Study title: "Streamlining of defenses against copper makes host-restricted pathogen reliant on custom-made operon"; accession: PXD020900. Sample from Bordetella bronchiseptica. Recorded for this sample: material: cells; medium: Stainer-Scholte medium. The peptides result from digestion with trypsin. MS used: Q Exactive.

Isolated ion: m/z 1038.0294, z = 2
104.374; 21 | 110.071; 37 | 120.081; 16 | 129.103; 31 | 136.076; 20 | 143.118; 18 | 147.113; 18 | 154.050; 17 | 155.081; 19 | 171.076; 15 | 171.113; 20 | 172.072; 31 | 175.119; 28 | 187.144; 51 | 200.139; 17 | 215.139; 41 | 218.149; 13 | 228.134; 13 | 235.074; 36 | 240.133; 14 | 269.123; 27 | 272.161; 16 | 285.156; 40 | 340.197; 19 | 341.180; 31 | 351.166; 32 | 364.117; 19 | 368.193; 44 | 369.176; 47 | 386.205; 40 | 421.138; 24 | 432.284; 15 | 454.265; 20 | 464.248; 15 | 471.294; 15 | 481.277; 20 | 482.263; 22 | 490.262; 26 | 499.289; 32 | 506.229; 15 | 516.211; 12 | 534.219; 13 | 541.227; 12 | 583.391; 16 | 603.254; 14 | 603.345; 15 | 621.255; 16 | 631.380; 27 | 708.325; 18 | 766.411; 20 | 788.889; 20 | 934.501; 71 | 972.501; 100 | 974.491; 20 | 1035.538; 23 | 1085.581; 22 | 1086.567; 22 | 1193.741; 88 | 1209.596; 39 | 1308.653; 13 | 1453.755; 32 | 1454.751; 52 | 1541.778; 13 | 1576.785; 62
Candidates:
1. TLGNLPGNVC[+71.0371]TPAYLGNTAK (prob. 0.90)
Modified residues: propionamide on C10
Calculated monoisotopic mass: 2074.0517 Da
Backbone bonds with an ion: 13 of 19
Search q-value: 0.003
Observed mass: 2074.044 Da
Residues whose order the peaks leave open: T1-L2, P6-N8, P12-A13, G16-T18
Peak assignments: 129.103 -> y1-H2O, 136.076 -> immonium Y, 147.113 -> y1, 187.144 -> a2, 200.139 -> y2-H2O, 215.139 -> b2, 218.149 -> y2, 269.123 -> int PGN, 272.161 -> b3, 285.156 -> int LGN, 368.193 -> b4-H2O, 369.176 -> b4-NH3, 386.205 -> b4, 471.294 -> a5, 481.277 -> b5-H2O, 482.263 -> b5-NH3, 490.262 -> y5, 499.289 -> b5, 603.345 -> y6, 766.411 -> y7, 788.889 -> y15^2, 934.501 -> y9, 1035.538 -> y10, 1209.596 -> y11, 1308.653 -> y12, 1576.785 -> y15